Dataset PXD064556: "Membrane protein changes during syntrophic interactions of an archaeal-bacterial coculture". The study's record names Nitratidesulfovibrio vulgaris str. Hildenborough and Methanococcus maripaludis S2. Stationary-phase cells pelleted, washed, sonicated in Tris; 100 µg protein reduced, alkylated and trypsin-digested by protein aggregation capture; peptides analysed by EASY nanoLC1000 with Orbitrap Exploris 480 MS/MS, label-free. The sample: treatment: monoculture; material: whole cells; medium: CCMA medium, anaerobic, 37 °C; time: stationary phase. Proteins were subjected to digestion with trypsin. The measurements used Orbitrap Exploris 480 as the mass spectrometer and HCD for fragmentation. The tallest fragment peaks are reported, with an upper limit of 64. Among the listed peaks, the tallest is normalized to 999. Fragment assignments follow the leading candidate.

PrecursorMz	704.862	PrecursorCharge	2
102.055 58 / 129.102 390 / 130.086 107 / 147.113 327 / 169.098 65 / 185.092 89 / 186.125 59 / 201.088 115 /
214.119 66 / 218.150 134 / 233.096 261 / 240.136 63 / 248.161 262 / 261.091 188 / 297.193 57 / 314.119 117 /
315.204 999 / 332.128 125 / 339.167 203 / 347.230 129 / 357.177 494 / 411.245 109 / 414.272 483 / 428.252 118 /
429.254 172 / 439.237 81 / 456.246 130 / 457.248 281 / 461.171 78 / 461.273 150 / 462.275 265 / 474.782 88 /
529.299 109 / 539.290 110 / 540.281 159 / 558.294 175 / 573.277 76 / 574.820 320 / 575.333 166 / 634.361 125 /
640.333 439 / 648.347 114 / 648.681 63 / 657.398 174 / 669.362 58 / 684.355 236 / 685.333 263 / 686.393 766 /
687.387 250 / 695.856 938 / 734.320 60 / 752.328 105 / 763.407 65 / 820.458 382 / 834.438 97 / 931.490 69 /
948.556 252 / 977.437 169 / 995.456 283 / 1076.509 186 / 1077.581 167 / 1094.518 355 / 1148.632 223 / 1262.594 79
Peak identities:
mz,ion
147.113,y1
218.150,y2
315.204,y3
414.272,y4
529.299,y5
657.398,y6
820.458,y7
948.556,y8
474.782,y8++
1148.632,y10
574.820,y10++
261.091,b2
332.128,b3
461.171,b4
752.328,b6
995.456,b8
1094.518,b9
129.102,y1-H2O
130.086,y1-NH3
297.193,y3-H2O
314.119,b3-H2O
734.320,b6-H2O
977.437,b8-H2O
1076.509,b9-H2O
102.055,a1
233.096,a2
695.856,p-H2O++
169.098,internal-PA
201.088,internal-AE
Top hit: EMAEKYKDVPAK
Assignment confidence: 99%
Also possible: none in contention
PTMs: none; Formula: C62H101N15O20S; Monoisotopic mass: 1407.7068 Da; Matched intensity: 54%; Cleavages seen: 10 of 11; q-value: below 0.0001; Stretches of unproven order: E1-M2